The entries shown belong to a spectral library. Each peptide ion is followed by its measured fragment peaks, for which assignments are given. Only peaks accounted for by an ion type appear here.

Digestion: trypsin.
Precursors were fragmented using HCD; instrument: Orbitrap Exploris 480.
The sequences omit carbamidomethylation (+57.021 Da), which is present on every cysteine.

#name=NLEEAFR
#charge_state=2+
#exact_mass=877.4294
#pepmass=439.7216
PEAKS
Peak: 102.055 / 128 [Imm-E]
Peak: 112.087 / 51 [Imm-R-NH3]
Peak: 120.081 / 1000 [Imm-F]
Peak: 175.118 / 456 [y1]
Peak: 200.139 / 673 [a2]
Peak: 211.107 / 47 [b2-NH3]
Peak: 228.134 / 185 [b2]
Peak: 322.186 / 62 [y2]
Peak: 357.177 / 88 [b3]
Peak: 393.224 / 150 [y3]
Peak: 522.265 / 322 [y4]
Peak: 633.298 / 123 [y5-H2O]
Peak: 651.308 / 738 [y5]
Peak: 764.399 / 81 [y6]
Probability: 99%